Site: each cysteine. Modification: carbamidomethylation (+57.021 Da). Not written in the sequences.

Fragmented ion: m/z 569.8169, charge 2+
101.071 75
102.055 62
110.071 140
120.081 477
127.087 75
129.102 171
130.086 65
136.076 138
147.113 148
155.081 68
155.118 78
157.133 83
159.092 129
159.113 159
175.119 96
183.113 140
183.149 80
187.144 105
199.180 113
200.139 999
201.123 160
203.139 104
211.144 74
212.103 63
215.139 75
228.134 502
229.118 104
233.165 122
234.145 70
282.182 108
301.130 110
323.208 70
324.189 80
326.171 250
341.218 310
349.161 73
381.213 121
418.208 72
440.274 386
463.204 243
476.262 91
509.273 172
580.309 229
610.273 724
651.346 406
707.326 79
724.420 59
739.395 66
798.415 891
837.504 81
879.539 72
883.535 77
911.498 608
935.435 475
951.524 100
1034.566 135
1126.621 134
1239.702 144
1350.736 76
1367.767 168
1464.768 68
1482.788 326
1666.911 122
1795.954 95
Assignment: NLLFAAGAFSK - 0.99
Mods: none
Theoretical neutral mass: 1137.6182 Da
Intensity explained: 45%
Cleavages seen: 8 of 10
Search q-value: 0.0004
Measured neutral mass: 1137.619 Da
Order not fixed by the main ion series: N1-L2, G7-A8
Peak labels:
101.071 75 none
102.055 62 none
110.071 140 none
120.081 477 imm F
127.087 75 none
129.102 171 y1-H2O
130.086 65 y1-NH3
136.076 138 none
147.113 148 y1
155.081 68 none
155.118 78 none
157.133 83 none
159.092 129 none
159.113 159 none
175.119 96 none
183.113 140 none
183.149 80 none
187.144 105 none
199.180 113 none
200.139 999 a2
201.123 160 none
203.139 104 none
211.144 74 none
212.103 63 none
215.139 75 none
228.134 502 b2
229.118 104 none
233.165 122 none
234.145 70 y2
282.182 108 none
301.130 110 none
323.208 70 b3-H2O
324.189 80 b3-NH3
326.171 250 none
341.218 310 b3
349.161 73 none
381.213 121 y3
418.208 72 none
440.274 386 none
463.204 243 none
476.262 91 none
509.273 172 y5
580.309 229 y6
610.273 724 none
651.346 406 y7
707.326 79 none
724.420 59 none
739.395 66 none
798.415 891 y8
837.504 81 none
879.539 72 none
883.535 77 none
911.498 608 y9
935.435 475 none
951.524 100 none
1034.566 135 none
1126.621 134 none
1239.702 144 none
1350.736 76 none
1367.767 168 none
1464.768 68 none
1482.788 326 none
1666.911 122 none
1795.954 95 none

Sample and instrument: The sample comes from Nicotiana benthamiana. Conditions of this sample: material: leaf nuclear fractions and isolated Cajal bodies; extract: fluorescence-activated sorted nuclei and particles, crosslink reversed; method: label-free, Orbitrap Exploris 480, top20 HCD; pooled peak list. Digestion enzyme: trypsin. Multiply charged fragments may be listed at their singly charged m/z, since the data were charge-deconvoluted.